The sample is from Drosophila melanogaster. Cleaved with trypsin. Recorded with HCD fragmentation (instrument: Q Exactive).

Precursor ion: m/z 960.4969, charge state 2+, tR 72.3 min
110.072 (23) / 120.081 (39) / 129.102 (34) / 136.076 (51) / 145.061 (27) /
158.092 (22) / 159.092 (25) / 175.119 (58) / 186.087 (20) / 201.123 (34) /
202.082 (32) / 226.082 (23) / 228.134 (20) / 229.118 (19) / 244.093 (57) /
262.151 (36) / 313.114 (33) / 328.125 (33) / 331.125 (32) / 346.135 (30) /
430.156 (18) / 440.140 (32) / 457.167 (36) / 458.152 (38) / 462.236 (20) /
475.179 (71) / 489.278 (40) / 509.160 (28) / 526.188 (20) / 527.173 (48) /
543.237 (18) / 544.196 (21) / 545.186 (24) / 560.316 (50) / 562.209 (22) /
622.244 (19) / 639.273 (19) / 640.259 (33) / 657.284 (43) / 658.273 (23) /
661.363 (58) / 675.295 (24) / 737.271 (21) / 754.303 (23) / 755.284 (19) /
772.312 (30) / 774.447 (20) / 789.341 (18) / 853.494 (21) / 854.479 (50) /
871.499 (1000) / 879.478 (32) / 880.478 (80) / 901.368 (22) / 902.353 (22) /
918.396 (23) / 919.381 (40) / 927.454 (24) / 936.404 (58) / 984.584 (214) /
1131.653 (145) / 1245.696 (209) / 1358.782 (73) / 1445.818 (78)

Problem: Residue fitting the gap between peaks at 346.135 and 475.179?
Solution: The gap comes to 129.044. The residue that fits is glutamate (E), residue mass 129.043.

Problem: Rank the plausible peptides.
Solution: {"SGSNESLNFIPLTANLSR": "99%"}

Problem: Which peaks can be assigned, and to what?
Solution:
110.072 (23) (unknown) / 120.081 (39) (F immonium) / 129.102 (34) (unknown) / 136.076 (51) (unknown) / 145.061 (27) (b2) /
158.092 (22) (y1-NH3) / 159.092 (25) (unknown) / 175.119 (58) (y1) / 186.087 (20) (internal-AN) / 201.123 (34) (internal-SL) /
202.082 (32) (internal-SN) / 226.082 (23) (internal-NE-H2O) / 228.134 (20) (internal-LN) / 229.118 (19) (unknown) / 244.093 (57) (internal-NE) /
262.151 (36) (y2) / 313.114 (33) (internal-SNE-H2O) / 328.125 (33) (b4-H2O) / 331.125 (32) (internal-SNE) / 346.135 (30) (b4) /
430.156 (18) (unknown) / 440.140 (32) (unknown) / 457.167 (36) (b5-H2O) / 458.152 (38) (b5-NH3) / 462.236 (20) (internal-SLNF) /
475.179 (71) (b5) / 489.278 (40) (y4) / 509.160 (28) (unknown) / 526.188 (20) (unknown) / 527.173 (48) (unknown) /
543.237 (18) (unknown) / 544.196 (21) (b6-H2O) / 545.186 (24) (b6-NH3) / 560.316 (50) (y5) / 562.209 (22) (b6) /
622.244 (19) (unknown) / 639.273 (19) (unknown) / 640.259 (33) (unknown) / 657.284 (43) (b7-H2O) / 658.273 (23) (b7-NH3) /
661.363 (58) (y6) / 675.295 (24) (b7) / 737.271 (21) (unknown) / 754.303 (23) (unknown) / 755.284 (19) (unknown) /
772.312 (30) (b8-NH3) / 774.447 (20) (y7) / 789.341 (18) (b8) / 853.494 (21) (y8-H2O) / 854.479 (50) (y8-NH3) /
871.499 (1000) (y8) / 879.478 (32) (unknown) / 880.478 (80) (unknown) / 901.368 (22) (unknown) / 902.353 (22) (unknown) /
918.396 (23) (b9-H2O) / 919.381 (40) (b9-NH3) / 927.454 (24) (unknown) / 936.404 (58) (b9) / 984.584 (214) (y9) /
1131.653 (145) (y10) / 1245.696 (209) (y11) / 1358.782 (73) (y12) / 1445.818 (78) (y13)